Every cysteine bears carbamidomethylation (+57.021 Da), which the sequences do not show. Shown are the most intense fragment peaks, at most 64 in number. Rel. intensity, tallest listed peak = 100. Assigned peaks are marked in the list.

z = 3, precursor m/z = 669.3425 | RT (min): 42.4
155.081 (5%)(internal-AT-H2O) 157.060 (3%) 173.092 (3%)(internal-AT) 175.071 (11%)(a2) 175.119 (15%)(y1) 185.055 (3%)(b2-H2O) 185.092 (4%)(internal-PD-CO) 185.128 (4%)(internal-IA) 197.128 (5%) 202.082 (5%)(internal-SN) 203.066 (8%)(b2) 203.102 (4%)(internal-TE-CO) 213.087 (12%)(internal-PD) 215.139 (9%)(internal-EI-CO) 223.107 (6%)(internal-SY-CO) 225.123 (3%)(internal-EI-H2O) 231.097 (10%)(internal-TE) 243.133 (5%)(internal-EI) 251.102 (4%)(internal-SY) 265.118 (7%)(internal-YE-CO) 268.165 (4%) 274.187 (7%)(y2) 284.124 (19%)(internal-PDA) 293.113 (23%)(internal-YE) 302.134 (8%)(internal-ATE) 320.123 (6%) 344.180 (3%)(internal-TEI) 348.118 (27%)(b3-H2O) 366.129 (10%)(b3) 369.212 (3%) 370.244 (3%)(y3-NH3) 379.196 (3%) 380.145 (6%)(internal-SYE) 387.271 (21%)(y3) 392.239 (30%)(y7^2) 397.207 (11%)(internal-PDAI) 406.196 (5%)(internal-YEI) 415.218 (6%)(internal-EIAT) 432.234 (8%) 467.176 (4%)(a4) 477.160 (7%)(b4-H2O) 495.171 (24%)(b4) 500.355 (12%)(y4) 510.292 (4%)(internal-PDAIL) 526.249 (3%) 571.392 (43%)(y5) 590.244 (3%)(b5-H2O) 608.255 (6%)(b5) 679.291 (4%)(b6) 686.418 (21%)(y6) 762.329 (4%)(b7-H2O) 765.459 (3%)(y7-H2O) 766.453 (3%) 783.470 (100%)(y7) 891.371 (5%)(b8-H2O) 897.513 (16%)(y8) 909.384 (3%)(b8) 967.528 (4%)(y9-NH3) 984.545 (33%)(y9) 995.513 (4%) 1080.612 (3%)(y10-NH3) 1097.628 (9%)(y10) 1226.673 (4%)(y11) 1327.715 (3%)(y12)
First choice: DSYEIATEISNPDAILVR
P(correct): 0.99
Also possible: n/a
Modified residues: none | Formula: C87H140N22O32 | Calculated mass: 2005.0004 Da | Backbone bonds with an ion: 16 of 17 | Protein match: D-3-phosphoglycerate dehydrogenase (Cthe_3035, A3DJV2) | Position in protein: 21-38 | Species: Acetivibrio thermocellus | Measured neutral mass: 2005.006 Da | Residues whose order the peaks leave open: D1-S2

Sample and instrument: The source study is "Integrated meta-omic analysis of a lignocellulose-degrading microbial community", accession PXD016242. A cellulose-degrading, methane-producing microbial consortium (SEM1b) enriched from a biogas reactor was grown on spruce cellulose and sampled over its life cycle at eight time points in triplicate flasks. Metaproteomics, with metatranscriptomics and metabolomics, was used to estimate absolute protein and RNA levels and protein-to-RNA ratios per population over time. The sample: organism: SEM1b microbial consortium (Ruminiclostridium thermocellum, Coprothermobacter proteolyticus, Methanothermobacter thermautotrophicus and others); material: cells from culture; medium: spruce cellulose medium; time: 18 h. Proteolytic enzyme: trypsin. Acquisition details: instrument Q Exactive, fragmentation HCD.